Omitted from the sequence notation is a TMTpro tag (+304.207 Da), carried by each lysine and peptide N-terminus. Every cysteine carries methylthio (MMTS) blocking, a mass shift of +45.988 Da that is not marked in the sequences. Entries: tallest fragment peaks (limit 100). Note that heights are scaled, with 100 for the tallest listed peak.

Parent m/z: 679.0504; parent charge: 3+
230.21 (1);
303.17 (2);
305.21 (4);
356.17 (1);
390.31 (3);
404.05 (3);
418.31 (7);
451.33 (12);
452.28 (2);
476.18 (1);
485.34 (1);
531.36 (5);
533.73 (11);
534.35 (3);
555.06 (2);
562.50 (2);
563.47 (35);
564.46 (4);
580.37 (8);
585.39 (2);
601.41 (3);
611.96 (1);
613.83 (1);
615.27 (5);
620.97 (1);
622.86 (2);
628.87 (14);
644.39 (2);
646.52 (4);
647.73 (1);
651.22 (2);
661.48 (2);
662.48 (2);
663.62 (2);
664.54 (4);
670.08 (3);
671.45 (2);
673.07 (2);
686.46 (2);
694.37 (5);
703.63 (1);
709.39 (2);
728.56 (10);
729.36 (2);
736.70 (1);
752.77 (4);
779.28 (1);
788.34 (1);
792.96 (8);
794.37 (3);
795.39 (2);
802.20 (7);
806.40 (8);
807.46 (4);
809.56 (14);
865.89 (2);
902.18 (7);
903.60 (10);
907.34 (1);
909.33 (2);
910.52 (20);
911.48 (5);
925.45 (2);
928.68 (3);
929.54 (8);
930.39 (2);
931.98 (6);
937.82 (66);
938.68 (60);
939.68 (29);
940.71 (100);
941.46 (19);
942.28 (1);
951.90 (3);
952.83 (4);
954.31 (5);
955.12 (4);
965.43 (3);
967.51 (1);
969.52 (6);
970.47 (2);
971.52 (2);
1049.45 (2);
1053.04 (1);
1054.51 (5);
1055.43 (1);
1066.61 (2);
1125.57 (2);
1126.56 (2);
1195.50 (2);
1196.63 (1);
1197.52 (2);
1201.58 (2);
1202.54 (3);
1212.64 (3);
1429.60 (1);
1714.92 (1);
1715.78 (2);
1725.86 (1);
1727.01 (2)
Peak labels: y1+ +K at 451.33, y2+ +E at 580.37, y4+ +PE at 806.40, y5+ +Y at 969.52, y6+ +R at 1125.57, y6++ at 563.47, y10++ at 809.56, b1+ +L at 418.31, b2+ +L at 531.36, b3+ +Y at 694.37, b5+ +TD at 910.52, b6+ +R at 1066.61, b6++ at 533.73, b7++ +Y at 615.27, b9++ +PE at 728.56, b10++ +E at 792.96, b7-NH3+ at 1212.64, a1+ at 390.31, precursor-H2O+++ at 673.07, y1+ 13C at 452.28, y4+ 13C at 807.46, b5+ 13C at 911.48, y5+ 13C at 970.47, y6+ 13C at 1126.56
Interpretation: LLYTDRYPEEK
Estimated probability: 99%
PTMs: only the fixed ones; Molecular formula: C81[13C]14H149N17[15N]4O27; Error: +0.5 ppm; Bond coverage: 8 of 10; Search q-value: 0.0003; From protein: Transcription termination factor 1 (TTF1, Q15361); Protein's organism: Homo sapiens

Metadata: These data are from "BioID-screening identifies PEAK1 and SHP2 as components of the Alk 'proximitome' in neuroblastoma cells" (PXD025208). Sample organism: Homo sapiens. Sample details: strain: neuroblastoma cell line expressing inducible ALK-BirA*; material: cells; extract: streptavidin pull-down of biotinylated proteins. Digestion protease: trypsin. Peptides were fragmented with CID and the spectra were recorded on Orbitrap Fusion Lumos. Low-resolution MS/MS; allow 0.5 m/z on fragment masses.